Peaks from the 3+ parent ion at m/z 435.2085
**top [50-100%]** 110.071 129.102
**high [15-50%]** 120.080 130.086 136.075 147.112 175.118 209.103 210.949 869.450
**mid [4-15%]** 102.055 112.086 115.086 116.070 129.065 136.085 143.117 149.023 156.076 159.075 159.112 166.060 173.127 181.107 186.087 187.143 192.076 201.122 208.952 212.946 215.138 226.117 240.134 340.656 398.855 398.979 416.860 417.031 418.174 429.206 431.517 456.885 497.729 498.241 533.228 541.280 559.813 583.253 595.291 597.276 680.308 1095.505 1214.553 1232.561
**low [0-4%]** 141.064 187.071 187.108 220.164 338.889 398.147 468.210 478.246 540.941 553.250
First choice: AHTGEKPFEC[Carbamidomethyl]K (prob. 99%)
Modified residues: carbamidomethylation on C10; Chemical formula: C56H86N16O18S; Calculated mass: 1302.6027 Da; Error: +0.8 ppm; Share of listed intensity explained: 53%; Backbone bonds with an ion: 6 of 10; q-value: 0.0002
Peak identities: 147.112 y1+ +K | 583.253 y4+ +FEC[Carbamidomethyl] | 680.308 y5+ +P | 340.656 y5++ | 497.729 y8++ +GEK | 1095.505 y9+ +T | 1232.561 y10+ +H | 209.103 b2+ +AH | 129.102 y1-H2O+ | 130.086 y1-NH3+ | 418.174 y3-H2O+ | 1214.553 y10-H2O+ | 181.107 a2+ | 429.206 precursor-H2O+++ | 102.055 immonium E | 110.071 immonium H | 120.080 immonium F

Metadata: Sample from Homo sapiens. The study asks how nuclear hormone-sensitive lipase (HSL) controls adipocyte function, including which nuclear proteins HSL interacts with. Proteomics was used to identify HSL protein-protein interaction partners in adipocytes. Digestion enzyme: trypsin. The data come from Q Exactive. Fragment peaks have been charge-reduced to 1+ wherever their charge could be determined.